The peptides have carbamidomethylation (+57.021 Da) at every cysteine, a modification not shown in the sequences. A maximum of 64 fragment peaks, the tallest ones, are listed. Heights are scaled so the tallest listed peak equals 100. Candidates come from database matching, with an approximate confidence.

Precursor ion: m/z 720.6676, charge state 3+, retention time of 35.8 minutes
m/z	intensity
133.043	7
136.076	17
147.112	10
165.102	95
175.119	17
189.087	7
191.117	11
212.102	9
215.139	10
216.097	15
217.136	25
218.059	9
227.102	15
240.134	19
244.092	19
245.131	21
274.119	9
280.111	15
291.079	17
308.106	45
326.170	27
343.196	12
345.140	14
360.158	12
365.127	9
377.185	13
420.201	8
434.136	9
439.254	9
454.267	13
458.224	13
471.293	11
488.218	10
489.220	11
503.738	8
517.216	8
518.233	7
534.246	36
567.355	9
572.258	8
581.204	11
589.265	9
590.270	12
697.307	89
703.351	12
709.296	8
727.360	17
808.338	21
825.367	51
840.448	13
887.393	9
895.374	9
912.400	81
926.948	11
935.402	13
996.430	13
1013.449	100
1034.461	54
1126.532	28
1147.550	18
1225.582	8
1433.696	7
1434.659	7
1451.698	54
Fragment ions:
175.119: y1 +R
420.201: y3 +NM
534.246: y4 +N
697.307: y5 +Y
825.367: y6 +Q
912.400: y7 +S
1013.449: y8 +T
1126.532: y9 +I
1451.698: y12 +PEV
926.948: y16²⁺
308.106: b2 +FC
365.127: b3 +G
581.204: b5 +SE
709.296: b6 +K
935.402: b8 +PE
1034.461: b9 +V
1147.550: b10 +I
517.216: y4-NH3
808.338: y6-NH3
895.374: y7-NH3
996.430: y8-NH3
1433.696: y12-H2O
1434.659: y12-NH3
280.111: a2
189.087: TS internal
215.139: IT internal
216.097: SQ internal
218.059: CG internal
227.102: PE internal
326.170: PEV internal
434.136: CGSE internal
439.254: PEVI internal
454.267: KPEV internal
133.043: imm. C(cam)
136.076: imm. Y
Peptide call: FCGSEKPEVITSQYNNMR, 0.99
Mods: only the fixed ones; Monoisotopic mass: 2158.9776 Da; Precursor error: +1.6 ppm; Explained intensity: 66%; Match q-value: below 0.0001; Source protein: Bone morphogenetic protein 1 (Bmp1, P98063); Protein positions: 670-687; Protein's organism: Mus musculus; Neutral mass: 2158.981 Da

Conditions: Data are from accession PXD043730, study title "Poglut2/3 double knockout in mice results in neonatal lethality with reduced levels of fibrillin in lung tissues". The sample was obtained from Mus musculus. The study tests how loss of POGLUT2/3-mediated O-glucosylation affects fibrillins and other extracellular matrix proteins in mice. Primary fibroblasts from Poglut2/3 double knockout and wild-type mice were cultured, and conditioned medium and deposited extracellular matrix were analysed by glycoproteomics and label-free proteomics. Digestion: trypsin. Spectra were acquired by HCD fragmentation; the instrument was Q Exactive.